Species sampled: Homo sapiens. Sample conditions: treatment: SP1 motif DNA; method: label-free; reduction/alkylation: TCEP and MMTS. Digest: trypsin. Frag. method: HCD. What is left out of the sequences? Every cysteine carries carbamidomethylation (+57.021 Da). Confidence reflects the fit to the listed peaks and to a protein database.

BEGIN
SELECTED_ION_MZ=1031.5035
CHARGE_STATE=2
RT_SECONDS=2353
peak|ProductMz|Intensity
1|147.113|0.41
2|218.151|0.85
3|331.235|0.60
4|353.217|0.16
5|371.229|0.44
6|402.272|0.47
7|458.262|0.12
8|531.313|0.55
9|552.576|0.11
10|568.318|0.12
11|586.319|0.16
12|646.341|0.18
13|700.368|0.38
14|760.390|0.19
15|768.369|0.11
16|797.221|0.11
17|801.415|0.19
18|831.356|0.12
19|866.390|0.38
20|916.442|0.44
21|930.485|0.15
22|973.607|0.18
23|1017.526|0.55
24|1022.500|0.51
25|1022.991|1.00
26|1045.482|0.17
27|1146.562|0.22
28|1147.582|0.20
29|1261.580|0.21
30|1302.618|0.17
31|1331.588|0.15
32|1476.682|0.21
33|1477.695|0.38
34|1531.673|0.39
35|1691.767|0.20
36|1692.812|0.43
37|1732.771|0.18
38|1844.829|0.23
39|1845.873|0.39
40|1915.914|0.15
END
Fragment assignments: 147.113 is y1; 218.151 is y2; 331.235 is y3; 402.272 is y4; 531.313 is y5; 646.341 is y6; 760.390 is y7; 930.485 is y9; 1017.526 is y10; 1146.562 is y11; 1261.580 is y12; 1476.682 is y14; 1691.767 is y16; 371.229 is b3; 458.262 is b4; 586.319 is b5; 700.368 is b6; 801.415 is b7; 916.442 is b8; 1045.482 is b9; 1302.618 is b12; 1531.673 is b14; 866.390 is b16 2+; 1844.829 is b17; 1915.914 is b18; 353.217 is b3-H2O; 568.318 is b5-H2O; 1022.500 is precursor-H2O 2+; 1022.991 is precursor-NH3 2+; 1477.695 is y14 isotope
Shortlist:
1. KELSQNTDESGLNDEAIAK [99%]
Calculated mass: 2060.9862 Da
Mass error: +3.0 ppm
Matched intensity: 84%
Protein match: Replication factor C subunit 1 (RFC1, P35251)
Protein positions: 187-205
Neutral mass: 2060.992 Da
Residues whose order the peaks leave open: K1-L3, G11-L12